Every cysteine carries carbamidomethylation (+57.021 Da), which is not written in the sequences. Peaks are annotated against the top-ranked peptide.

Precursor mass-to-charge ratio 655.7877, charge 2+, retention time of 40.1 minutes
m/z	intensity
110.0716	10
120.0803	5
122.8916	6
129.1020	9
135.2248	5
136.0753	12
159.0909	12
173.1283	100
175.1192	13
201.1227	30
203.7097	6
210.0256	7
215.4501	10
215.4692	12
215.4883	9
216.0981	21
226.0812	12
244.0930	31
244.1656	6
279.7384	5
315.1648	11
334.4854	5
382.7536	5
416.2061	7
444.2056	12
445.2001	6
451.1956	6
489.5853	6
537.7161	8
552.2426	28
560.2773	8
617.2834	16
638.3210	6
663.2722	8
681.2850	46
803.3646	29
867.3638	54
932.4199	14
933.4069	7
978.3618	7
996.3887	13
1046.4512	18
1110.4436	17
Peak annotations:
m/z 159.09: Imm-W
m/z 173.13: a2
m/z 175.12: y1
m/z 201.12: b2
m/z 216.10: internal-NE-CO
m/z 226.08: internal-NE-H2O
m/z 244.09: internal-NE
m/z 315.16: b3
m/z 444.21: b4
m/z 451.20: y3
m/z 552.24: y4
m/z 617.28: y5-CH4SO
m/z 663.27: y5-H2O
m/z 681.29: y5
m/z 803.36: y6-CH4SO
m/z 867.36: y6
m/z 1046.45: y8-CH4SO
m/z 1110.44: y8
Proposed sequence: SLNEWETM[+15.9949]ER, probability 99%
PTMs: oxidation on M8; Elemental formula: C54H83N15O21S; Calculated monoisotopic mass: 1309.5609 Da; Precursor mass error: -0.0 ppm; Share of listed intensity explained: 70%; Bonds covered: 7 of 9; Protein: Eisosome protein 1 (EIS1, A6ZM93); Location: 431-440; Taxon: Saccharomyces cerevisiae; Measured neutral mass: 1309.561 Da; Order not shown by the fragments: S1-L2, M8-E9

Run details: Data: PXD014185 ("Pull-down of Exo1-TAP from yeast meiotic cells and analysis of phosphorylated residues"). In terms of species, the sample is from Saccharomyces cerevisiae. Conditions of this sample: strain: VBD2070; material: meiotic cells; genotype: ndt80 deletion, Exo1-TAP, inducible CDC5; treatment: CDC5 induction; time: 8 h 15 min in meiosis (1 h 15 min after CDC5 induction); medium: sporulation medium; extract: Exo1-TAP pull-down, excised gel band. The digest was prepared with trypsin. The instrument was Q Exactive HF-X, and the fragmentation method was HCD.